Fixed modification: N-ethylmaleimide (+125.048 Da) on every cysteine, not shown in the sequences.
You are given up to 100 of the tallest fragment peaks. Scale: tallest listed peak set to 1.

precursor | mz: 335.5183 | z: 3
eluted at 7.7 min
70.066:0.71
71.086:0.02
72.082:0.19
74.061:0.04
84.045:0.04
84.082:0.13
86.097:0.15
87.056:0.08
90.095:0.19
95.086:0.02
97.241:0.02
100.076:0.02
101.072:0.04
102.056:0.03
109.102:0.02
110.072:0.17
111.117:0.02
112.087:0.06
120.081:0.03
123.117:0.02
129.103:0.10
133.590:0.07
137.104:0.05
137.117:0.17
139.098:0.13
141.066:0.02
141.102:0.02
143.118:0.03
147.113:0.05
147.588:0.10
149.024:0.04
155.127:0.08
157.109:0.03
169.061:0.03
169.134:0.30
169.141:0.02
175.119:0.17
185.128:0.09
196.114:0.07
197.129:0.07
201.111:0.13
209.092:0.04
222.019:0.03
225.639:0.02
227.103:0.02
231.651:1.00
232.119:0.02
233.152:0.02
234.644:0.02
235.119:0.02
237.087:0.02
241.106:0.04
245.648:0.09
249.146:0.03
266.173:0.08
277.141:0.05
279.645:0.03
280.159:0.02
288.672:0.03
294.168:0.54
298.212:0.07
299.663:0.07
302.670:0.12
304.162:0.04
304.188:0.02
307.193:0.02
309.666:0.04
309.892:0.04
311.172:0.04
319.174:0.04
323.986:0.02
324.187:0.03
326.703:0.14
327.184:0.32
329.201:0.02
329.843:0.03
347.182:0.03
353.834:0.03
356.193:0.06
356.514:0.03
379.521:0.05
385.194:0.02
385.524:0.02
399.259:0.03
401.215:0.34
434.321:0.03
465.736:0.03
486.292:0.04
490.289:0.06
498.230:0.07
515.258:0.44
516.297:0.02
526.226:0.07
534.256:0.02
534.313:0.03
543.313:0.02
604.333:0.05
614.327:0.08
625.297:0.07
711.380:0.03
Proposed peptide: RHPVNPER
Confidence: confident, 99%
Runners-up: none
PTMs: none | Chemical formula: C42H69N17O12 | Monoisotopic mass: 1003.5312 Da | Precursor error: +1.9 ppm | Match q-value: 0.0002 | Observed mass: 1003.533 Da | Order not fixed by the main ion series: R1-H2
Matched peaks:
m/z 175.119: y1
m/z 304.162: y2
m/z 401.215: y3
m/z 201.111: y3^2
m/z 515.258: y4
m/z 614.327: y5
m/z 711.380: y6
m/z 356.193: y6^2
m/z 294.168: b2
m/z 147.588: b2^2
m/z 196.114: b3^2
m/z 490.289: b4
m/z 245.648: b4^2
m/z 604.333: b5
m/z 302.670: b5^2
m/z 157.109: y1-H2O
m/z 498.230: y4-NH3
m/z 277.141: b2-NH3
m/z 266.173: a2
m/z 329.843: precursor-NH3^3
m/z 169.134: internal-PV-CO
m/z 197.129: internal-PV
m/z 209.092: internal-PE-H2O
m/z 227.103: internal-PE
m/z 235.119: internal-HP
m/z 311.172: internal-PVN
m/z 70.066: imm. P
m/z 72.082: imm. V
m/z 84.045: imm. E-H2O
m/z 87.056: imm. N
m/z 102.056: imm. E
m/z 110.072: imm. H
m/z 112.087: imm. R-NH3

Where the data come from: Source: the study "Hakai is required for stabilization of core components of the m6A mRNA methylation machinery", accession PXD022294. Sample species: Drosophila melanogaster. Recorded for this sample: strain: S2R+; material: cells; silac mix: Hakai knockdown (heavy) vs lacZ control knockdown (light), forward. Peptides were generated by digestion with trypsin. Measured on Q Exactive Plus (HCD).